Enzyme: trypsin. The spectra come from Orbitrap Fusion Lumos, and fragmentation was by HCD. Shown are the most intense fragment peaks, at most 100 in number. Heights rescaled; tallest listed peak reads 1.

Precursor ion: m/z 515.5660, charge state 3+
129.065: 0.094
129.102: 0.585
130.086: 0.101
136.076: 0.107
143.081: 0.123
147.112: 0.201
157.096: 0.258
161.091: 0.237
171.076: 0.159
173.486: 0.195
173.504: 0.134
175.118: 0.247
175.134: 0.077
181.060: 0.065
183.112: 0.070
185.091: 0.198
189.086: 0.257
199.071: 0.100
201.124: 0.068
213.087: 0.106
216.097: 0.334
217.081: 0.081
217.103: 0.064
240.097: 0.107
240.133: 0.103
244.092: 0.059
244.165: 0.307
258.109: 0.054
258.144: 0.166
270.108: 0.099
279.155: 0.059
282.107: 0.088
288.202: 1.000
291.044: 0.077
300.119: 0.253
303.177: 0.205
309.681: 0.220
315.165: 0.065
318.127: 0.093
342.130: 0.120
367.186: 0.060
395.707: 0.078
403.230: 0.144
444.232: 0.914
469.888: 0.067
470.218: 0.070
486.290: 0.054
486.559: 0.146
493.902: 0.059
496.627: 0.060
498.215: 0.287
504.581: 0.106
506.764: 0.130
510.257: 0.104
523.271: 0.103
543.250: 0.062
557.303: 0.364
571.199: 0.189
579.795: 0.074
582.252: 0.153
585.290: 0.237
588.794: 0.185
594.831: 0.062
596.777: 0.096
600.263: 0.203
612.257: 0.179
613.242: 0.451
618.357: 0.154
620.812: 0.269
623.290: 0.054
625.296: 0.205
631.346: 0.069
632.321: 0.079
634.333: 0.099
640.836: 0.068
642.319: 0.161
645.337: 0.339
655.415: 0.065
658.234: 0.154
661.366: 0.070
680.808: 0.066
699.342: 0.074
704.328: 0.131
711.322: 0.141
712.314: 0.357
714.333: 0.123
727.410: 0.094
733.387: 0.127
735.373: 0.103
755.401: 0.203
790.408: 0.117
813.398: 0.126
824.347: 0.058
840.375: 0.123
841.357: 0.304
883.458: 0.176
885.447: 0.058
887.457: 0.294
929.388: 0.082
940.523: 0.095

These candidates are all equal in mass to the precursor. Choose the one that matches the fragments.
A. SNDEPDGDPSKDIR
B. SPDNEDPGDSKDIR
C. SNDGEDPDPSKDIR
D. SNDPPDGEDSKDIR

SPDNEDPGDSKDIR, candidate B. The matched b and y ions number 8 for A, 15 for B, 5 for C and 6 for D.

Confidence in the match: very high, 99%
What each peak is:
* 157.096 = a2
* 175.118 = y1
* 185.091 = b2
* 270.108 = internal-DPG
* 282.107 = b3-H2O
* 288.202 = y2
* 300.119 = b3
* 309.681 = y5++
* 342.130 = internal-EDP
* 395.707 = y7++
* 403.230 = y3
* 444.232 = y8++
* 571.199 = internal-PDNED
* 600.263 = internal-PGDSKD
* 618.357 = y5
* 623.290 = y11++
* 658.234 = b6
* 680.808 = y12++
* 733.387 = y6
* 790.408 = y7
* 887.457 = y8
Probable co-eluting peptide: TSEVNC[+57.0215]YR, 2+, precursor 514.73. Ions: b2 189.086, b3 318.127, y3 498.215, y4 612.257, y5 711.322